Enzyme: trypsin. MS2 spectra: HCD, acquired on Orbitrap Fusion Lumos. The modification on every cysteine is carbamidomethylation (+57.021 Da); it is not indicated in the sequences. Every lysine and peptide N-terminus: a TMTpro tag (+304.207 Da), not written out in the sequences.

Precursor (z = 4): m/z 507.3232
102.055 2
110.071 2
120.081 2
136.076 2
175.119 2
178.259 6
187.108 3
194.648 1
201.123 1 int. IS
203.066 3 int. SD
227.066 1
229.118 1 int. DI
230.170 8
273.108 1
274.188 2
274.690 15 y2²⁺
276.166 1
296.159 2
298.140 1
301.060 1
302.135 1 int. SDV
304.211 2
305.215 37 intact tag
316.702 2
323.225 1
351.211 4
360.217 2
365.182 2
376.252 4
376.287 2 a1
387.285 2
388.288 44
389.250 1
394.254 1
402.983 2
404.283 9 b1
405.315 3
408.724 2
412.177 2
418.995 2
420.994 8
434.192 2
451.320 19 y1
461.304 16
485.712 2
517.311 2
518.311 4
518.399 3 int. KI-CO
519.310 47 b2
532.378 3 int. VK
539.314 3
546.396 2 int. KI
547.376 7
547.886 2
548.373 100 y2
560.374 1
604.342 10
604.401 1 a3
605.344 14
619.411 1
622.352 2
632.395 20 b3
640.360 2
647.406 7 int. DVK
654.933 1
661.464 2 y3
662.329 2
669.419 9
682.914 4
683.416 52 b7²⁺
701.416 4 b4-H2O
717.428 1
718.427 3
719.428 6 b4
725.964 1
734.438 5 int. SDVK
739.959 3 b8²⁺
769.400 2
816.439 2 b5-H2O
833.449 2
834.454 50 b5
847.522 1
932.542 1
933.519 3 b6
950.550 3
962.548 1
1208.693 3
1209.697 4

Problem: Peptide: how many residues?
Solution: It contains 10 residues.

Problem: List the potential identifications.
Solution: VDISDVKIPK (high, 99%)